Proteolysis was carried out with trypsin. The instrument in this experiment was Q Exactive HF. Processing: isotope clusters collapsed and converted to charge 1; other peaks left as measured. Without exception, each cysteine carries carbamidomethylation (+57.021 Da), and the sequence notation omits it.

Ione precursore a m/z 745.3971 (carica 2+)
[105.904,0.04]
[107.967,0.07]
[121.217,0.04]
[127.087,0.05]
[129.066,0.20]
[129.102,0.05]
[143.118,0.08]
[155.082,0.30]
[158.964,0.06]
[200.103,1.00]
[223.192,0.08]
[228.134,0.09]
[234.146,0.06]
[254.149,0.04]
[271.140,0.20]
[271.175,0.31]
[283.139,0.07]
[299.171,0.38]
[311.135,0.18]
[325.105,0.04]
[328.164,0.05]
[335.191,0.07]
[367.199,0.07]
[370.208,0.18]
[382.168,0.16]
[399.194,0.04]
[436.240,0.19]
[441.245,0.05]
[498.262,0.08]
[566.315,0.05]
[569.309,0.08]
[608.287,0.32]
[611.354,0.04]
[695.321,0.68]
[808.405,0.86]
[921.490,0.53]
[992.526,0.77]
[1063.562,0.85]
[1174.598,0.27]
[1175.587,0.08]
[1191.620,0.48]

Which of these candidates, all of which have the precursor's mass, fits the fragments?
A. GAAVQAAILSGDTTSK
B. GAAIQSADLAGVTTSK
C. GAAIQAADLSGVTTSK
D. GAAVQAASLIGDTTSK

Best fit: A

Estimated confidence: 99%
Annotation: 234.15 y2, 335.19 y3, 436.24 y4, 608.29 y6, 695.32 y7, 808.41 y8, 921.49 y9, 992.53 y10, 1063.56 y11, 1191.62 y12, 129.07 b2, 200.10 b3, 299.17 b4, 498.26 b6, 569.31 b7, 129.10 y1-H2O, 1174.60 y12-NH3, 271.18 a4, 228.13 VQ internal, 271.14 QAA internal, 370.21 AAVQ internal